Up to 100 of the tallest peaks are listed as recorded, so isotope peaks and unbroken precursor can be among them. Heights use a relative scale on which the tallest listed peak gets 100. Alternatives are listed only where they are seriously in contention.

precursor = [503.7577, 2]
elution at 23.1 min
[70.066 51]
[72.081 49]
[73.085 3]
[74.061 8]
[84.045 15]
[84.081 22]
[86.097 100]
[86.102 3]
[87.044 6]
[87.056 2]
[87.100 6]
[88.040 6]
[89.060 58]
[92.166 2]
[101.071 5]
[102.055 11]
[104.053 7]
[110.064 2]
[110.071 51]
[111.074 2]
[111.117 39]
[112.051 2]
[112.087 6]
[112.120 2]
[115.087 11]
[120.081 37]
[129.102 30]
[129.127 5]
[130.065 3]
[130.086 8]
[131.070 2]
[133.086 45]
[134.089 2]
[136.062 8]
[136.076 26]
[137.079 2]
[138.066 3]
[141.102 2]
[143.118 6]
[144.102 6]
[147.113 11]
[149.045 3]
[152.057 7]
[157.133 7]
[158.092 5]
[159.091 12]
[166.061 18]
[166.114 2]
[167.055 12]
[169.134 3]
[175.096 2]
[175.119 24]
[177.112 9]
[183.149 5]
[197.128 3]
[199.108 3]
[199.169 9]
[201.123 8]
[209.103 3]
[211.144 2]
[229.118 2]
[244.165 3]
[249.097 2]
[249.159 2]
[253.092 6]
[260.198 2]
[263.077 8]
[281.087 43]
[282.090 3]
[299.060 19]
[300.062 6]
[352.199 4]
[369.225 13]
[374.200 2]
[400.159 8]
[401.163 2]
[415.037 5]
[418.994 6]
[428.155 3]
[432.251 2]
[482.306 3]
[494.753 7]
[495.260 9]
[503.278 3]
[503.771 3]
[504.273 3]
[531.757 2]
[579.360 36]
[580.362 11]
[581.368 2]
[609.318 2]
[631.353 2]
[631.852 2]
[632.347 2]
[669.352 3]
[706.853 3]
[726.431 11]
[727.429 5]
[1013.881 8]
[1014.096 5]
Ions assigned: 175.119: y1+; 369.225: y3+; 482.306: y4+; 579.360: y5+; 726.431: y6+; 166.061: b1+; 281.087: b2+; 428.155: b3+; 158.092: y1-NH3+; 352.199: y3-NH3+; 263.077: b2-H2O+; 138.066: a1+; 253.092: a2+; 400.159: a3+; 494.753: parent-H2O++; 183.149: internal PL-CO; 211.144: internal PL; 70.066: imm(P); 86.097: imm(L/I); 88.040: imm(D); 110.071: imm(H); 112.087: imm(R-NH3); 120.081: imm(F); 111.074: imm(H) isotope; 282.090: b2+ isotope; 401.163: a3+ isotope; 580.362: y5+ isotope; 581.368: y5+ 2nd isotope; 727.429: y6+ isotope
Best candidate: [Formyl]-HDFPLPPR
Reliability: 85%
Lower-ranked matches: none
Mass error: -2.4 ppm
Observed mass: 1005.501 Da

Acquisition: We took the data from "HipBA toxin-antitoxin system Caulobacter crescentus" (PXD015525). The sample analysed here came from Caulobacter vibrioides NA1000. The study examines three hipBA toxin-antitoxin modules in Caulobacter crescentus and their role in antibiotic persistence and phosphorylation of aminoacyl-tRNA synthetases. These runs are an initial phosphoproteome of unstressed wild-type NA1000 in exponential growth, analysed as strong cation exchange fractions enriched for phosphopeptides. The sample: strain: NA1000; material: cells; genotype: wild type; time: exponential phase; medium: PYE; extract: SCX fraction, IMAC phosphopeptide enrichment. The proteins underwent trypsin digestion. How were the spectra acquired? On Q Exactive, using HCD.